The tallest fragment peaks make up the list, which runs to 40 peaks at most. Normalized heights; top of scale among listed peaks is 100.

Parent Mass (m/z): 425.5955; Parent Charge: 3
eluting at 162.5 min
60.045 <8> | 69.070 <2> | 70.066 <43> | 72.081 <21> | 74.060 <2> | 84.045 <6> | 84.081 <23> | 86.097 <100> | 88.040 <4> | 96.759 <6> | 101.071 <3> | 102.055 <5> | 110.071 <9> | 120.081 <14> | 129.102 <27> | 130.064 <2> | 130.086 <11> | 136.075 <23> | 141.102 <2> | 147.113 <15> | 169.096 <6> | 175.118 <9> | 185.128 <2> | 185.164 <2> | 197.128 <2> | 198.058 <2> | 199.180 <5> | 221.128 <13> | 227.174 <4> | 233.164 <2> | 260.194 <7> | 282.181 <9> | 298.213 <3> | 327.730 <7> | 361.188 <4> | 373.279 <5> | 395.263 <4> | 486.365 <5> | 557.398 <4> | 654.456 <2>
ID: YKEISPALLIK
Confidence: 99%
Modified residues: none
Formula: C61H103N13O16
Cleavages seen: 6 of 10
From protein: Expressed protein (TRIADDRAFT_64370, B3SBU9)
Position in protein: 266-276
Order taken from the database: Y1-S5
Assignments:
- 86.097: Imm-L/I
- 70.066: Imm-P
- 129.102: y1-H2O+
- 84.081: Imm-K-NH3
- 136.075: Imm-Y
- 147.113: y1+
- 130.086: y1-NH3+
- 282.181: internal-PAL
- 60.045: Imm-S
- 260.194: y2+
- 327.730: y6++
- 84.045: Imm-E-H2O
- 169.096: internal-PA
- 199.180: internal-LL-CO
- 373.279: y3+
- 486.365: y4+
- 102.055: Imm-E
- 557.398: y5+
- 227.174: internal-LL
- 395.263: internal-PALL
- 298.213: internal-ALL
- 141.102: internal-PA-CO
- 74.060: y1++
- 654.456: y6+
- 185.128: internal-AL

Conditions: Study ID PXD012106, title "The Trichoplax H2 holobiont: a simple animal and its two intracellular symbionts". The material is from Trichoplax sp. H2. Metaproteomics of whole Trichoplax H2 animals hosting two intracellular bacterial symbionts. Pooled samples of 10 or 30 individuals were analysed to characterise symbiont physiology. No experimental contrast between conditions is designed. Recorded for this sample: material: whole animals. The peptides come from proteins digested with trypsin. For these measurements the instrument was Q Exactive and fragmentation was done by HCD.